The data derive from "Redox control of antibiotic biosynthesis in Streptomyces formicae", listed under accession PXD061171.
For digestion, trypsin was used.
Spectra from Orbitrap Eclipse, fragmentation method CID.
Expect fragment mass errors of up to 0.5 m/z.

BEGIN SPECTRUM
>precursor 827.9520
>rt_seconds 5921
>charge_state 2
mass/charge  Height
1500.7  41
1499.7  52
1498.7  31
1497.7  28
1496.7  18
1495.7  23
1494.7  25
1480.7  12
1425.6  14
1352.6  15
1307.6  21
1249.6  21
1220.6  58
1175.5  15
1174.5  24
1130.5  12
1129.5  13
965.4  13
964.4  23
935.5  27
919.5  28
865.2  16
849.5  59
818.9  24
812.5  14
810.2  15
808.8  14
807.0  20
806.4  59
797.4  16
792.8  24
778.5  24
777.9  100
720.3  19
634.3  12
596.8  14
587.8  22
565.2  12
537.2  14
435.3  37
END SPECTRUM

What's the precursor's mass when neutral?
By the relation M = (m/z − 1.00728) × 2, M is 1653.889 Da.

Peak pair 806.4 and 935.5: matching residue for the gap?
The spacing of 129.1 matches glutamate (E), whose residue mass is 129.0.

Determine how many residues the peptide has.
A total of 12 residues.

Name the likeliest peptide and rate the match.
(+304.21)-TTLADELGDFLR (prob. 99%)

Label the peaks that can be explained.
- y(3), 435.3
- y(6), 720.3
- a(5), 778.5
- b(5), 806.4
- p-H2O^2, 818.9
- y(7), 849.5
- b(6), 935.5
- y(8), 964.4
- y(8) 13C, 965.4
- b(9), 1220.6
- y(11), 1249.6
- b(11), 1480.7

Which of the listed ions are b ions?
b5, b6, b9 and b11.

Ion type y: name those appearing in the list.
y3, y6, y7, y8 and y11.

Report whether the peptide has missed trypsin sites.
Zero.